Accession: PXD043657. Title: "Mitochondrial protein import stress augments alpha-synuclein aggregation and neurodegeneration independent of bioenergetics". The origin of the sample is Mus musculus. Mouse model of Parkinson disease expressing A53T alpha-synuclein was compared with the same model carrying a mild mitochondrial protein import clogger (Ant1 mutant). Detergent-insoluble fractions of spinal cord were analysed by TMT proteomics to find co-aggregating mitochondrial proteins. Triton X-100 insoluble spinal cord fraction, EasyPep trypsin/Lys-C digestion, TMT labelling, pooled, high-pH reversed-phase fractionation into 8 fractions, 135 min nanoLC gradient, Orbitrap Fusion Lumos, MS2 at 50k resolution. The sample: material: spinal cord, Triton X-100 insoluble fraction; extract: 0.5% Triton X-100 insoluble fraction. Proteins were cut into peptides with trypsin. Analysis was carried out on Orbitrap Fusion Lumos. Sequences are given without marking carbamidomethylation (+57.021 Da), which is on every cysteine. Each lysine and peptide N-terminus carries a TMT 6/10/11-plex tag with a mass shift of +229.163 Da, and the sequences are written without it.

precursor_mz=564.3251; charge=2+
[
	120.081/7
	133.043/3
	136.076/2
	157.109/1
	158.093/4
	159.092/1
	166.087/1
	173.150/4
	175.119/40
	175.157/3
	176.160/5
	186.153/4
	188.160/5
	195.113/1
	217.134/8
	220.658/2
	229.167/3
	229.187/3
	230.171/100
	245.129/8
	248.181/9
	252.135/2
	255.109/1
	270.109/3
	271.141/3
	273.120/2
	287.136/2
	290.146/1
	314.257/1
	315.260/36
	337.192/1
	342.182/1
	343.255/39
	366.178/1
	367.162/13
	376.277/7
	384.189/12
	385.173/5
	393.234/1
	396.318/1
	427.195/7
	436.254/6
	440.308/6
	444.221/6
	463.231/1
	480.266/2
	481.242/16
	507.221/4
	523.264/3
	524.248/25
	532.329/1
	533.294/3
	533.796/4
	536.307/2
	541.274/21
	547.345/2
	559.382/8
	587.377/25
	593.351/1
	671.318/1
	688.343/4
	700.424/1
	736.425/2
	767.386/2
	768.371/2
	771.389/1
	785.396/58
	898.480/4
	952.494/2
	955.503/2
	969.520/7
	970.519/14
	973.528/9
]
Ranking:
1. LPFPPGDR	99%
Formula: C50[13C]4H83N12[15N]O13
Matched intensity: 73%
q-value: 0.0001
Protein: Actin-binding LIM protein 2 (Ablim2, Q8BL65)
Residues: 114-121
Species: Mus musculus
Order not shown by the fragments: P5-G6
Identified fragments: imm F at 120.08; y1-H2O at 157.11; y1-NH3 at 158.09; y1 at 175.12; int(PP) at 195.11; int(PF-CO) at 217.13; whole tag at 230.17; int(PF) at 245.13; int(PPG) at 252.14; int(PGD) at 270.11; y5^2 at 271.14; y2-NH3 at 273.12; y2 at 290.15; a1 at 315.26; int(PFP) at 342.18; b1 at 343.26; int(PPGD) at 367.16; y4-NH3 at 427.20; b2 at 440.31; y4 at 444.22; y5-H2O at 523.26; y5-NH3 at 524.25; y5 at 541.27; a3 at 559.38; b3 at 587.38; y6-NH3 at 671.32; y6 at 688.34; y7-H2O at 767.39; y7-NH3 at 768.37; y7 at 785.40